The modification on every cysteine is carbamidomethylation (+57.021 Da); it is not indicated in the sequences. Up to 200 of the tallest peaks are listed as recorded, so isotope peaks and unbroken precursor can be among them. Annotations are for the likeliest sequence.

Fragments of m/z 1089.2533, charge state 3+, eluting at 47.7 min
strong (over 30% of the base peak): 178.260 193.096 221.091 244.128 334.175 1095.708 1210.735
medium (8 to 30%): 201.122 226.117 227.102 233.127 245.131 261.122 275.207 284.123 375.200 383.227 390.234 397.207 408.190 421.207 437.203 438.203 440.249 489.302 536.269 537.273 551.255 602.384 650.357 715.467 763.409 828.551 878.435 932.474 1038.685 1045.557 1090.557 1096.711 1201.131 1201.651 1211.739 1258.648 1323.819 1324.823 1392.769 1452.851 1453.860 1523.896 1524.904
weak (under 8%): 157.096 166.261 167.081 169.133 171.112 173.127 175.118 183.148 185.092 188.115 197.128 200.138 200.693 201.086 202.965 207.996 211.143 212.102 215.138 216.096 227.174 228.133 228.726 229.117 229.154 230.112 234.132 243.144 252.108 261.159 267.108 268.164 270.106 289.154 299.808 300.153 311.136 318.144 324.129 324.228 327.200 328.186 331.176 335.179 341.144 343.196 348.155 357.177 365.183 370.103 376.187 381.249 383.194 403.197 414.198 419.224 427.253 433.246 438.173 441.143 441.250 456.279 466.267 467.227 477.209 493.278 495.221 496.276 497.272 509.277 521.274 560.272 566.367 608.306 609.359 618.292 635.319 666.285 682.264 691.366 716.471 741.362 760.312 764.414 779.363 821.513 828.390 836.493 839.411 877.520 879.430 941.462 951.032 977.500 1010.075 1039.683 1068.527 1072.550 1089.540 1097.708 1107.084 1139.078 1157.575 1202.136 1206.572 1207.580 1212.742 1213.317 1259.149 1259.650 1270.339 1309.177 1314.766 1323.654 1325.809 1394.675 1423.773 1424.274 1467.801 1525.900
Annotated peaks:
275.207: y(2)
390.234: y(3)
489.302: y(4)
602.384: y(5)
715.467: y(6)
828.551: y(7)
1038.685: y(9)
1095.708: y(10)
1210.735: y(11)
1323.819: y(12)
1452.851: y(13)
1523.896: y(14)
221.091: b(2)
334.175: b(3)
421.207: b(4)
828.390: b(7)
403.197: b(4)-H2O
193.096: a(2)
268.164: internal GPL
270.106: internal DGP
300.153: internal VAE
324.228: internal PLI
328.186: internal LVD
343.196: internal VDK
348.155: internal SPY
375.200: internal FIN
381.249: internal GPLI
408.190: internal PYF
456.279: internal LVDK
495.221: internal SPYF
521.274: internal PYFI
635.319: internal PYFIN
763.409: internal PYFINK
335.179: b(3) 13C
716.471: y(6) 13C
764.414: internal PYFINK 13C
1039.683: y(9) 13C
1096.711: y(10) 13C
1097.708: y(10) 13C2
1211.739: y(11) 13C
1212.742: y(11) 13C2
1324.823: y(12) 13C
1453.860: y(13) 13C
1524.904: y(14) 13C
1525.900: y(14) 13C2
First choice: GYLSPYFINKPDTM[Oxidation]VAELDGPLILLVDKK (secure)
Elemental formula: C152H241N33O44S
Matched intensity: 39%
Bonds covered: 16 of 28
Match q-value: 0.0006
Observed mass: 3264.738 Da

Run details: Digestion was done with trypsin. MS/MS on Orbitrap Fusion Lumos, fragmentation by HCD.